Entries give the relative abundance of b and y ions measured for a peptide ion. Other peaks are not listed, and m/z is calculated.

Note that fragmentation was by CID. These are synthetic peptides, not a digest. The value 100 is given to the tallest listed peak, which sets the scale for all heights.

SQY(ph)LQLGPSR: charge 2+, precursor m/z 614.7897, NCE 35
m_z: 175.12 | relInt: 1 | ion: y1
m_z: 216.10 | relInt: 12 | ion: b2
m_z: 262.15 | relInt: 1 | ion: y2
m_z: 329.19 | relInt: 4 | ion: y6++
m_z: 359.20 | relInt: 19 | ion: y3
m_z: 416.23 | relInt: 100 | ion: y4
m_z: 459.13 | relInt: 23 | ion: b3
m_z: 529.31 | relInt: 40 | ion: y5
m_z: 571.27 | relInt: 4 | ion: y9++
m_z: 572.21 | relInt: 20 | ion: b4
m_z: 657.37 | relInt: 25 | ion: y6
m_z: 700.27 | relInt: 17 | ion: b5
m_z: 770.45 | relInt: 27 | ion: y7
m_z: 813.35 | relInt: 48 | ion: b6
m_z: 870.38 | relInt: 11 | ion: b7
m_z: 1013.48 | relInt: 48 | ion: y8
m_z: 1054.46 | relInt: 4 | ion: b9

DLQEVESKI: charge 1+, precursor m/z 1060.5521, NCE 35
m_z: 347.23 | relInt: 9 | ion: y3
m_z: 357.18 | relInt: 26 | ion: b3
m_z: 476.27 | relInt: 23 | ion: y4
m_z: 486.22 | relInt: 73 | ion: b4
m_z: 575.34 | relInt: 21 | ion: y5
m_z: 585.29 | relInt: 76 | ion: b5
m_z: 704.38 | relInt: 19 | ion: y6
m_z: 714.33 | relInt: 87 | ion: b6
m_z: 801.36 | relInt: 85 | ion: b7
m_z: 832.44 | relInt: 22 | ion: y7
m_z: 929.46 | relInt: 38 | ion: b8
m_z: 945.53 | relInt: 100 | ion: y8

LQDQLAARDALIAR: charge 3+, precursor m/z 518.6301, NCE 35
m_z: 242.15 | relInt: 8 | ion: b2
m_z: 359.24 | relInt: 2 | ion: y3
m_z: 407.75 | relInt: 2 | ion: y7++
m_z: 443.27 | relInt: 3 | ion: y8++
m_z: 472.32 | relInt: 3 | ion: y4
m_z: 478.79 | relInt: 8 | ion: y9++
m_z: 506.26 | relInt: 2 | ion: b9++
m_z: 535.33 | relInt: 4 | ion: y10++
m_z: 541.78 | relInt: 2 | ion: b10++
m_z: 543.36 | relInt: 2 | ion: y5
m_z: 598.32 | relInt: 2 | ion: b5
m_z: 599.36 | relInt: 8 | ion: y11++
m_z: 656.87 | relInt: 100 | ion: y12++
m_z: 658.39 | relInt: 14 | ion: y6
m_z: 720.90 | relInt: 15 | ion: y13++